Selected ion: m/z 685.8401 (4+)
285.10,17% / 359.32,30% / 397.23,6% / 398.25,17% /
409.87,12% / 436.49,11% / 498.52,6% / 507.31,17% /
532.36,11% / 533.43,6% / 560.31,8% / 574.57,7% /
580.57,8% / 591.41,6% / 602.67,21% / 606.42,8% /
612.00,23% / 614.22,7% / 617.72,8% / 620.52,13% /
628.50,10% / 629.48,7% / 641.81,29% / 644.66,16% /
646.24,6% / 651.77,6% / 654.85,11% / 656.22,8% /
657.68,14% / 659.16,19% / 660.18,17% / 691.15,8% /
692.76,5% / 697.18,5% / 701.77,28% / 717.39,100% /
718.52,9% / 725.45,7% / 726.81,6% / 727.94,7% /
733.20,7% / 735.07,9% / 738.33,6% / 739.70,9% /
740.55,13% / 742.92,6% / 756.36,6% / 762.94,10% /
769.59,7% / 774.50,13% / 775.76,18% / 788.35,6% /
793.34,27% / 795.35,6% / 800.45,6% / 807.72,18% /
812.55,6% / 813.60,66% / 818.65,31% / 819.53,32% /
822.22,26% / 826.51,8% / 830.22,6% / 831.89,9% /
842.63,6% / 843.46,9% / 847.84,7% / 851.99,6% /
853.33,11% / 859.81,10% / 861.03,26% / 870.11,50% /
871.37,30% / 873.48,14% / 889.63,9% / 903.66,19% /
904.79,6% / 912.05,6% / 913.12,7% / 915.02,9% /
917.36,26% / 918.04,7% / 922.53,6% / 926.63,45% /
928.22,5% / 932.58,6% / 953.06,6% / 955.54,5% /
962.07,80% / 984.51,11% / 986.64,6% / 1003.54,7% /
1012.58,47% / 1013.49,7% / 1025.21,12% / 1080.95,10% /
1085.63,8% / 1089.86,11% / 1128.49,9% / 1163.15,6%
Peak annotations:
* 285.10 = b2
* 359.32 = y7^2
* 398.25 = b3
* 409.87 = y8^2
* 507.31 = y5
* 620.52 = y6
* 717.39 = y7
* 718.52 = y7+i
* 762.94 = b12^2
* 788.35 = b6
* 800.45 = y8-H2O
* 818.65 = y8
* 819.53 = b13^2 or y22^3
* 861.03 = b14-H2O^2
* 870.11 = b14^2
* 889.63 = y9
* 917.36 = b7
* 926.63 = b15^2
* 962.07 = b16^2
* 984.51 = y10-H2O
* 1012.58 = b17^2
* 1085.63 = y11-H2O
Best candidate: FHLFENEYYSHGITLATPLSGSEK - very strong, 99%
Chemical formula: C126H182N30O39
Backbone bonds with an ion: 11 of 23
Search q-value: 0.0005
Measured neutral mass: 2739.331 Da

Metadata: Species listed for the study: Mus musculus and Rattus norvegicus. Experimental condition: material: brain membrane fraction; treatment: control IgG affinity purification; method: Orbitrap Elite, CID top10. The peptides result from digestion with trypsin. How were the ions fragmented? By CID. The fragment scans are low resolution (about ±0.5 m/z).